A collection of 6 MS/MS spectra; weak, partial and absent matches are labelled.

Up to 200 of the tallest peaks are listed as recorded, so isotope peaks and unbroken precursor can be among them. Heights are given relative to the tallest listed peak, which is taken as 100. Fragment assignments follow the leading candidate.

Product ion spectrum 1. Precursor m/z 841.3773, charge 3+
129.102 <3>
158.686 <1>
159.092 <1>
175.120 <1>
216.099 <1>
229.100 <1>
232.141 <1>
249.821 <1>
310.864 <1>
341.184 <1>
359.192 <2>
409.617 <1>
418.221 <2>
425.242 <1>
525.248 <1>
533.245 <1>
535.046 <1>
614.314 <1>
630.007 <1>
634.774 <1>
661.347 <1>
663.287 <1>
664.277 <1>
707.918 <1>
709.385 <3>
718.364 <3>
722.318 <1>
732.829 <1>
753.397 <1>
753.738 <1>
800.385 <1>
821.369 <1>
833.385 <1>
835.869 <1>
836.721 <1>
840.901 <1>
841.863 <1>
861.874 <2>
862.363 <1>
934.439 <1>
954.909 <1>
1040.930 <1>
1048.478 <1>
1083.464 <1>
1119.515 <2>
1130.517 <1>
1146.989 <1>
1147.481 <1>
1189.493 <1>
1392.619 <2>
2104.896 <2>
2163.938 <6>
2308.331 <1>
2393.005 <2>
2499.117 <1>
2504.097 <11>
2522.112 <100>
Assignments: y1 at 175.120, y2 at 232.141, y3 at 418.221, y4 at 533.245, y5 at 661.347, y6 at 718.364, y7 at 833.385, y8 at 934.439, y9 at 1048.478, y10 at 1119.515, y13 at 1392.619, y16++ at 861.874, y17++ at 954.909, y20 at 2163.938, y21++ at 1146.989, b3 at 359.192, b6 at 614.314, b7 at 800.385, b10 at 1130.517, b20 at 2104.896, b3-H2O at 341.184, precursor at 2522.112, W immonium at 159.092
Peptide call: KTEPSAWSQDTGDANTN(+0.98)GKDWGR - medium, 75%; alternatively KTEPSAWSQDTGDAN(+0.98)TNGKDWGR - very low, 10%; alternatively something else - very low, 15%
Same sequence; the site is what is uncertain.

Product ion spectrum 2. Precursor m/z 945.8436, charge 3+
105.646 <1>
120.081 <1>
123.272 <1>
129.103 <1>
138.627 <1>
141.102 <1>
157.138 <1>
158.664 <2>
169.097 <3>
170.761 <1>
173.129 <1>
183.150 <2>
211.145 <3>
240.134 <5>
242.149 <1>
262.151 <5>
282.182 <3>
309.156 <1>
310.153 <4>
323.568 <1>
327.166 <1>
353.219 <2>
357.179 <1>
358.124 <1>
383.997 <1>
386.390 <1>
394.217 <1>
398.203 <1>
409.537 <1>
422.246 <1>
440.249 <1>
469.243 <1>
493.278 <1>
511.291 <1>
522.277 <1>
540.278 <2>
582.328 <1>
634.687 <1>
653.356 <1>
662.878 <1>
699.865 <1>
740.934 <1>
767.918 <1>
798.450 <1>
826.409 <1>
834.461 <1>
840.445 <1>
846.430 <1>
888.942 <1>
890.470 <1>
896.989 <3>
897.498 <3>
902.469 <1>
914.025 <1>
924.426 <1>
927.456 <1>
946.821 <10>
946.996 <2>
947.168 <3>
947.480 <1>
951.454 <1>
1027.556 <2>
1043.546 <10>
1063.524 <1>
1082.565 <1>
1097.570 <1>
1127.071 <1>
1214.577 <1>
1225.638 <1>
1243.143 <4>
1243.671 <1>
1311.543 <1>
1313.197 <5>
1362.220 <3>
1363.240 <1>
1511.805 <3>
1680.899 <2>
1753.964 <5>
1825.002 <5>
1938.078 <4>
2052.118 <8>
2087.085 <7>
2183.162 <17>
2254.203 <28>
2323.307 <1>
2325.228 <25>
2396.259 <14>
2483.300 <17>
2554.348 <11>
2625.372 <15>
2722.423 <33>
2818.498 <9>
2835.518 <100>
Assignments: y2 at 262.151, y10 at 1043.546, y10++ at 522.277, y15++ at 798.450, y17 at 1753.964, y18 at 1825.002, y19 at 1938.078, y20 at 2052.118, y21 at 2183.162, y22 at 2254.203, y23 at 2325.228, y24 at 2396.259, y25 at 2483.300, y26 at 2554.348, y27 at 2625.372, y27++ at 1313.197, y28 at 2722.423, b2 at 211.145, b3 at 282.182, b4 at 353.219, b5 at 440.249, b6 at 511.291, b7 at 582.328, b8 at 653.356, b12 at 1082.565, b16 at 1511.805, b18++ at 840.445, b19++ at 896.989, b5-H2O at 422.246, b6-H2O at 493.278, a2 at 183.150, precursor at 2835.518, int(PA-CO) at 141.102, int(PA) at 169.097, int(PAA) at 240.134, int(PAAS) at 327.166, int(PAASA) at 398.203, int(PAASAA) at 469.243, b19++ isotope at 897.498
Peptide call: IPAASAAAMNLASAR(+14.02)TPAIPTAVNLADSR - fairly high, 85%; alternatively something else - very low, 15%

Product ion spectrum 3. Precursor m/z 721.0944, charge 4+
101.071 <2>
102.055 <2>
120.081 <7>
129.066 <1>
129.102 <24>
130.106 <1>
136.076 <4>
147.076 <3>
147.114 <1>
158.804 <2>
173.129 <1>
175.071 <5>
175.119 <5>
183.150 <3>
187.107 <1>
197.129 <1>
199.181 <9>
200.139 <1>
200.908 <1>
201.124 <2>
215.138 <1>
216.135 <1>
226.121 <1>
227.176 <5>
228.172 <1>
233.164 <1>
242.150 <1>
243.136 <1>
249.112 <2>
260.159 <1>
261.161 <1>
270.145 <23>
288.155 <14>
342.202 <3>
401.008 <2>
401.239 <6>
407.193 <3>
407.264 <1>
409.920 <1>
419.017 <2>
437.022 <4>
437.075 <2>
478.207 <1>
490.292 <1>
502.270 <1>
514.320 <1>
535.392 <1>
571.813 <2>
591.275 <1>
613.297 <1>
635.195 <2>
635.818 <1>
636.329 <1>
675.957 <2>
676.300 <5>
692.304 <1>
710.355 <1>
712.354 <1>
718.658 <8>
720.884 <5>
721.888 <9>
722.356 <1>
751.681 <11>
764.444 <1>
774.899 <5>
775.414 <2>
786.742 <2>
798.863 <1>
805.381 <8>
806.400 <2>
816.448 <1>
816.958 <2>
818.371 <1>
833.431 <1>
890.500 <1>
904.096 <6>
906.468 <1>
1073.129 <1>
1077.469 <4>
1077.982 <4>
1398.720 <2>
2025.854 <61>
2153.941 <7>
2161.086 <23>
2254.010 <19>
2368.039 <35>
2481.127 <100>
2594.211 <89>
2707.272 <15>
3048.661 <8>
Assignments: y1 at 175.119, y5 at 692.304, y6 at 805.381, y16 at 2025.854, y16+++ at 675.957, y17 at 2153.941, y17++ at 1077.469, y17+++ at 718.658, y18+++ at 751.681, y19 at 2368.039, y20 at 2481.127, y21 at 2594.211, b2 at 175.071, b3 at 288.155, b4 at 401.239, b5 at 514.320, b23 at 2707.272, b3-H2O at 270.145, a2 at 147.076, a3 at 260.159, int(SI-CO) at 173.129, int(IL-CO) at 199.181, int(AK) at 200.139, int(SI) at 201.124, int(LE-CO) at 215.138, int(IL) at 227.176, int(VK) at 228.172, int(LE) at 243.136, int(LLD) at 342.202, E immonium at 102.055
Peptide call: SSILLDVKPW(+31.99)DDETDMAKLEEC(+57.02)VR - very low, 30%; alternatively SSILLDVKPWDDETDM(+31.99)AKLEEC(+57.02)VR - very low, 10%; alternatively something else - low, 60%
Same sequence; the site is what is uncertain.

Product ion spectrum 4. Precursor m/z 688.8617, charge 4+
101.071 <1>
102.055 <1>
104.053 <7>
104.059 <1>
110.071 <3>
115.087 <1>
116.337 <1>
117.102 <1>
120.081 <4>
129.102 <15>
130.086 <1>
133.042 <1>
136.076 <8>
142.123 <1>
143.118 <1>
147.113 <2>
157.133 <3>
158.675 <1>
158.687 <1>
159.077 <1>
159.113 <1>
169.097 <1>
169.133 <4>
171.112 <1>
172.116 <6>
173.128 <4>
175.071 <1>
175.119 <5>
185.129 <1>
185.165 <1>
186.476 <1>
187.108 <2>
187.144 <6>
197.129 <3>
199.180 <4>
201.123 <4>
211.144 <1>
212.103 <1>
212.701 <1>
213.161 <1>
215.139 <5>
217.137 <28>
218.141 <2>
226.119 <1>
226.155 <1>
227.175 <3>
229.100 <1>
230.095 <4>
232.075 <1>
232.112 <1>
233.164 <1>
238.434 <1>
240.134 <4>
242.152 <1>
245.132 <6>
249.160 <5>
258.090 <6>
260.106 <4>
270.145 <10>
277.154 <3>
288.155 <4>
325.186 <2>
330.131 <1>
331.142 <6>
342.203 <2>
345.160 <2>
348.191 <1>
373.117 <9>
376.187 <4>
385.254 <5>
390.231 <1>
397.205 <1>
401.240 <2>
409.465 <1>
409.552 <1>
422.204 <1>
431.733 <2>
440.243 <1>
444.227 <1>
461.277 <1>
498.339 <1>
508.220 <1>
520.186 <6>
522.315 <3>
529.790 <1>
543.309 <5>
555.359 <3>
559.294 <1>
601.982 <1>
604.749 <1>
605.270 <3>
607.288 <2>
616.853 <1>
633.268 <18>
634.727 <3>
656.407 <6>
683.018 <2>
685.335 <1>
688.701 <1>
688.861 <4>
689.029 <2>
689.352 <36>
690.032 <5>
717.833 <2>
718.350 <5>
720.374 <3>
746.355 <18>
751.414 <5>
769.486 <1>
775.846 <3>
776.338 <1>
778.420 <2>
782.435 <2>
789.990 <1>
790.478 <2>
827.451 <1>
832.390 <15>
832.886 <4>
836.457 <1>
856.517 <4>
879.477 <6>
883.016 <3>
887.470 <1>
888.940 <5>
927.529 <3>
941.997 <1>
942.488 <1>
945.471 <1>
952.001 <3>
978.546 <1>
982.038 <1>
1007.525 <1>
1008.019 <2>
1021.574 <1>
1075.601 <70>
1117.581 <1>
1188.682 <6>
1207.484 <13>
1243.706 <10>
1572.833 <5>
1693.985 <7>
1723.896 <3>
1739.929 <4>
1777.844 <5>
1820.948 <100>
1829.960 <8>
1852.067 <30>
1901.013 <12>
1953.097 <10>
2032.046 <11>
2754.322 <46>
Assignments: y1 at 147.113, y5 at 543.309, y11 at 1243.706, y14 at 1572.833, y15++ at 836.457, y17 at 1829.960, y18 at 1901.013, y19 at 2032.046, b2 at 260.106, b3 at 331.142, b4 at 444.227, b5 at 607.288, b6 at 720.374, y1-H2O at 129.102, y1-NH3 at 130.086, y8-H2O at 887.470, y14-NH3++ at 778.420, y15-H2O++ at 827.451, y18-H2O++ at 941.997, y19-H2O++ at 1007.525, y19-NH3++ at 1008.019, a2 at 232.112, Q immonium at 101.071, E immonium at 102.055, M immonium at 104.053, H immonium at 110.071, C(cam) immonium at 133.042, Y immonium at 136.076
Peptide call: VC(+57.02)ALYIMAGTVDDVPKLQPHPGLEK at M+1 - fairly high, 90%

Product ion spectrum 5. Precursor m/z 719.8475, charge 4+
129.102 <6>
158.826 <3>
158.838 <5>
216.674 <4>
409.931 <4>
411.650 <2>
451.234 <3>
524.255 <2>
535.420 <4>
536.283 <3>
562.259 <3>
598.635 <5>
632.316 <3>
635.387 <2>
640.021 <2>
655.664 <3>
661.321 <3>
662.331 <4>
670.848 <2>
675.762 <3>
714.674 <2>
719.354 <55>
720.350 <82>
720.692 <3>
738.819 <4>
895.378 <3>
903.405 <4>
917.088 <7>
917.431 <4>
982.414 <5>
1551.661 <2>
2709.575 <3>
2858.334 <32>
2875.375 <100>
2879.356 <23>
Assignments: y8 at 895.378, y9 at 982.414, y14++ at 738.819, y17++ at 903.405, b7++ at 451.234, b9++ at 536.283, b16+++ at 598.635, b17+++ at 632.316, b18+++ at 661.321
Peptide call: KNNRQPYAVSELAGHQTSAESW(+31.99)GTGR - very low, 35%; alternatively something else - medium, 65%

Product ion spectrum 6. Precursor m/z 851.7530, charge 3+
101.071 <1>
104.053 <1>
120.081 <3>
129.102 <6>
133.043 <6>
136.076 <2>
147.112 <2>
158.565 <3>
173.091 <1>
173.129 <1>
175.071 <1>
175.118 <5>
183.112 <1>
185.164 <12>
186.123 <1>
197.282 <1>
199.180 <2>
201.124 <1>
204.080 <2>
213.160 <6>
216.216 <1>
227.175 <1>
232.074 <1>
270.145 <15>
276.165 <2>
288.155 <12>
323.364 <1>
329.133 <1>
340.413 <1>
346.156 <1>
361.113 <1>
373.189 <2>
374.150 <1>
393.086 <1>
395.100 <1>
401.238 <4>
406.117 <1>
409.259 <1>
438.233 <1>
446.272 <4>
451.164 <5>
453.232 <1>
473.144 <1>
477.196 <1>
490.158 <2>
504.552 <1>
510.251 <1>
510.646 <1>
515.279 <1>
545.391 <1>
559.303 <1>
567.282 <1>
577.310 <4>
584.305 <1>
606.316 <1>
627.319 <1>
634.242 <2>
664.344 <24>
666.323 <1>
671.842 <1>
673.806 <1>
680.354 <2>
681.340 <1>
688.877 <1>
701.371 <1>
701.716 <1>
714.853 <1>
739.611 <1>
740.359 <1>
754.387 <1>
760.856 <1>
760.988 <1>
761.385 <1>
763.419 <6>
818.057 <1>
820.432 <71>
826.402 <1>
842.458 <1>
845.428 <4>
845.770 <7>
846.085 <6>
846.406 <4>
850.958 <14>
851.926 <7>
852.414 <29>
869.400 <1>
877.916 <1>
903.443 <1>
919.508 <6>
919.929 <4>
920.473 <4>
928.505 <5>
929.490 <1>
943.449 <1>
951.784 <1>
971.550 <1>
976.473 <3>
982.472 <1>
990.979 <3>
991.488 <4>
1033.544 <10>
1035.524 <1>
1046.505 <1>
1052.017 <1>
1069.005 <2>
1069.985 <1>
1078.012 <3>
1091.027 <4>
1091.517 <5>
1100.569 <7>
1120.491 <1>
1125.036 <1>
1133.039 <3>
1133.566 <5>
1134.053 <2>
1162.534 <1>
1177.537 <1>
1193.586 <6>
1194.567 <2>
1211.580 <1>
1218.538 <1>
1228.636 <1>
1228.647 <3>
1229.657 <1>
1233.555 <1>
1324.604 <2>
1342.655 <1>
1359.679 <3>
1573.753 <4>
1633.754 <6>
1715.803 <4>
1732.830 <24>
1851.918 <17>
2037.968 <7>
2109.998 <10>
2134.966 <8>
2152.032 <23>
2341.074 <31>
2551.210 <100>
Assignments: y1 at 175.118, y2 at 276.165, y4 at 446.272, y5 at 577.310, y6 at 664.344, y7 at 763.419, y8 at 820.432, y9 at 919.508, y11 at 1194.567, y16++ at 919.929, y17++ at 976.473, y20++ at 1133.566, b2 at 175.071, b3 at 288.155, b4 at 401.238, b5 at 515.279, b9 at 971.550, b11 at 1228.647, b12 at 1359.679, b12++ at 680.354, y3-H2O++ at 186.123, y5-H2O at 559.303, y11-NH3 at 1177.537, y19-H2O at 2134.966, y20-NH3++ at 1125.036, b3-H2O at 270.145, b6-H2O at 584.305, b11-NH3++ at 606.316, b12-NH3 at 1342.655, b12-NH3++ at 671.842, b15-H2O at 1715.803, precursor-NH3+++ at 846.085, Q immonium at 101.071, M immonium at 104.053, C(cam) immonium at 133.043, b11 isotope at 1229.657
Peptide call: SSIINSLKQEQMC(+57.02)N(+0.98)VGVSMGLTR - low, 45%; alternatively SSIINSLKQEQ(+0.98)MC(+57.02)NVGVSMGLTR - very low, 25%; alternatively SSIINSLKQ(+0.98)EQMC(+57.02)NVGVSMGLTR - very low, 25%
Same sequence; the site is what is uncertain.

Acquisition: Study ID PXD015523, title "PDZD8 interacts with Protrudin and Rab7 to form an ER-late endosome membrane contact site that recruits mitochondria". Sample source (organism): Homo sapiens. DSP-crosslinked HCT116 lysates; antibody pull-down on protein G magnetic beads, on-column trypsin digestion, C18 StageTips; 50 cm PepMap column, 140 min gradient, Q Exactive Plus, data-dependent top-10 HCD; MaxQuant/Andromeda peak lists. Digestion was done with trypsin. Spectra were acquired on Q Exactive Plus. The software merged each recognised isotope cluster into one peak at charge 1.